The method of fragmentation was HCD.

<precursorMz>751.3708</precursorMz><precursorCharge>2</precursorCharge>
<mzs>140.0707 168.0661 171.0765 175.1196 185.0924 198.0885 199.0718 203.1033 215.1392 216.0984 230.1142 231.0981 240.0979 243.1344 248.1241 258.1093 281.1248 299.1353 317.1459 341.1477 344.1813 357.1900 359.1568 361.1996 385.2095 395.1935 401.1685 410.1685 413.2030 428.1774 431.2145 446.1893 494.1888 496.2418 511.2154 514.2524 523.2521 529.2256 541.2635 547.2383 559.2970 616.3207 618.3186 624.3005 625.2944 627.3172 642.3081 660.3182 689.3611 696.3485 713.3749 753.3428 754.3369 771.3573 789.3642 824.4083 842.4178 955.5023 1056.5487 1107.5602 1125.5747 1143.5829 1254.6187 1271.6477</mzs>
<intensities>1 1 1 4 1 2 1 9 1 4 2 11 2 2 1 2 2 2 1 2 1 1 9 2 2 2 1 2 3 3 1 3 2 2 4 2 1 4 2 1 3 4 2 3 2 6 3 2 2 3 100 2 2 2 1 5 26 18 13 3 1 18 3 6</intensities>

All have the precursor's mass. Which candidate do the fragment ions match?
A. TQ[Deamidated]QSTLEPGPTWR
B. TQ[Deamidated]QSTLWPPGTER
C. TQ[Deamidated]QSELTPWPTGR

Option A: TQ[Deamidated]QSTLEPGPTWR. b and y ions matched in the spectrum: 17 for A, 11 for B and 11 for C.

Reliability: 0.99
Fragment matches:
175.1196 → y1
198.0885 → QS-H2O internal
203.1033 → a2
215.1392 → TL internal
216.0984 → QS internal
230.1142 → Q[Deamidated]Q-CO internal
231.0981 → b2
243.1344 → LE internal
258.1093 → Q[Deamidated]Q internal
299.1353 → QST-H2O internal
317.1459 → QST internal
341.1477 → b3-H2O
344.1813 → TLE internal
357.1900 → y6 2+
359.1568 → b3
361.1996 → y2
413.2030 → y7-NH3 2+
428.1774 → b4-H2O
431.2145 → STLE internal
446.1893 → b4
529.2256 → b5-H2O
547.2383 → b5
559.2970 → y4
616.3207 → y5
627.3172 → y11-H2O 2+
642.3081 → b6-H2O
660.3182 → b6
696.3485 → y6-NH3
713.3749 → y6
771.3573 → b7-H2O
789.3642 → b7
824.4083 → y7-H2O
842.4178 → y7
955.5023 → y8
1056.5487 → y9
1125.5747 → y10-H2O
1143.5829 → y10
1254.6187 → y11-NH3
1271.6477 → y11